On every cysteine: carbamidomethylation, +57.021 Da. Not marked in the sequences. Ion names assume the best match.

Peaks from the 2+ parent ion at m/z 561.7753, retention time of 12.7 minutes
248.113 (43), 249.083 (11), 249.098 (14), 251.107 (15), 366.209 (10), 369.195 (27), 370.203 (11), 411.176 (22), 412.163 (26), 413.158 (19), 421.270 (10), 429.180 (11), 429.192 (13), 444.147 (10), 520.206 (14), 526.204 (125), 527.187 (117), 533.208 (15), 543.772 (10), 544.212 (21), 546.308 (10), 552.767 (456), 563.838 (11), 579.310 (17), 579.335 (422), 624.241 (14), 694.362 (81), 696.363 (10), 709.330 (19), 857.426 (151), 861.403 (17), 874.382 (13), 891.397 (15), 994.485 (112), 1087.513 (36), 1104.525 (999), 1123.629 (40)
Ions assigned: y3 (369.20) | y5 (579.34) | y6 (694.36) | y7 (857.43) | y8 (994.49) | b3 (429.19) | b4 (544.21) | b7 (891.40) | b2-H2O (248.11) | b2-NH3 (249.10) | b3-H2O (411.18) | b3-NH3 (412.16) | b4-H2O (526.20) | b4-NH3 (527.19) | b5-NH3 (624.24) | b7-NH3 (874.38) | precursor-H2O++ (552.77)
Suggested sequence: QHYDPLHGR - high
Modifications: none; Molecular formula: C49H71N17O14; Intensity explained: 56%; Bond coverage: 6 of 8; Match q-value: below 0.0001; Protein's organism: Caulobacter vibrioides; Order taken from the database: P5-L6, G8-R9

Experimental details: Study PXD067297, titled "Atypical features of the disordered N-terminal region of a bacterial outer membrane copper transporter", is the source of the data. The specimen is from Caulobacter vibrioides NA1000. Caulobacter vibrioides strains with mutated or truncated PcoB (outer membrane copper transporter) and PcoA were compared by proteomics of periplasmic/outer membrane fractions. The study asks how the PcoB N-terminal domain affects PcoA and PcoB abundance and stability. Sample details: strain: NA1000; medium: PYE. Digestion of the proteins employed trypsin. Acquired on timsTOF Pro.